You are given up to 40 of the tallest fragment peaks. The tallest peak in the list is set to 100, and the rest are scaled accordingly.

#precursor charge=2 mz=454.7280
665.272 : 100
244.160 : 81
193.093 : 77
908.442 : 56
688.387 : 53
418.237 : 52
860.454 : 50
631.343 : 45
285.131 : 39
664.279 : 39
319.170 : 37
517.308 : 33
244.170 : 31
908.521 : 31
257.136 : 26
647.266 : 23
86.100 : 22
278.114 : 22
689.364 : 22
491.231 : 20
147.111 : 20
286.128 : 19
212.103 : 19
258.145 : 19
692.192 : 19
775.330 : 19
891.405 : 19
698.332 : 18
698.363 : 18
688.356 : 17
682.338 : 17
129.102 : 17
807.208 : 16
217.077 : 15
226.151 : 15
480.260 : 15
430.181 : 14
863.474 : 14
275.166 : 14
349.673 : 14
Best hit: [+57.0215]-YGNVVGSR
Confidence in the match: 0.80
Precursor neutral mass: 907.441 Da
What each peak is: 688.387 -> y7 | 418.237 -> y4 | 631.343 -> y6 | 319.170 -> y3 | 517.308 -> y5 | 278.114 -> b2 | 491.231 -> b4

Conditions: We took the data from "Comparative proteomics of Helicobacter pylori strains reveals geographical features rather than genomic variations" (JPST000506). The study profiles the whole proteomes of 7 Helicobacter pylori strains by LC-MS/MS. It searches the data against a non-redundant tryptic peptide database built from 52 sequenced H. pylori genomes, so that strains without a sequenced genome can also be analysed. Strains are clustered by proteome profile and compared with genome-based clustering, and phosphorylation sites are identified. Experimental condition: organism: Helicobacter pylori. The sample was digested using trypsin.